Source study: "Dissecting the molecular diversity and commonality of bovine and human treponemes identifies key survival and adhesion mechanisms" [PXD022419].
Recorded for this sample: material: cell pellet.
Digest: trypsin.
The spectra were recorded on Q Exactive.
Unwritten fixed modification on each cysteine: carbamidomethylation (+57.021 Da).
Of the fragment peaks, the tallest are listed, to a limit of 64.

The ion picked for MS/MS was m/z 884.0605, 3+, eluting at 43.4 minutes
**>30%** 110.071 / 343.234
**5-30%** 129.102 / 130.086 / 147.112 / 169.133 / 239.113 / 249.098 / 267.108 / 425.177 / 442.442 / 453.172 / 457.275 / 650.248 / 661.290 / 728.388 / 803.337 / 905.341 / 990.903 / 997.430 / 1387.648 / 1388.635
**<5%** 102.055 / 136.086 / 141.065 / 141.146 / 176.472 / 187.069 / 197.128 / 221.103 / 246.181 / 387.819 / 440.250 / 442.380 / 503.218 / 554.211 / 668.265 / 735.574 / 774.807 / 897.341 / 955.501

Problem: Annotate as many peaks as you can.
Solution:
immonium E	102.055
immonium H	110.071
y1-H2O	129.102
y1-NH3	130.086
y1	147.112
int(PV-CO)	169.133
b2	187.069
int(PV)	197.128
int(HT-H2O)	221.103
int(HT)	239.113
y2	246.181
int(EH-H2O)	249.098
int(EH)	267.108
y3	343.234
a4	425.177
y4-NH3	440.250
b4	453.172
y4	457.275
b5	554.211
b6-H2O	650.248
b6	668.265
y7	728.388
b14-H2O²⁺	774.807
b16²⁺	905.341
b9	997.430
y13	1387.648

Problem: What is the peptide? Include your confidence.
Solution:
  ADEHTNLTDEHGMDENIGVDNPVK	99%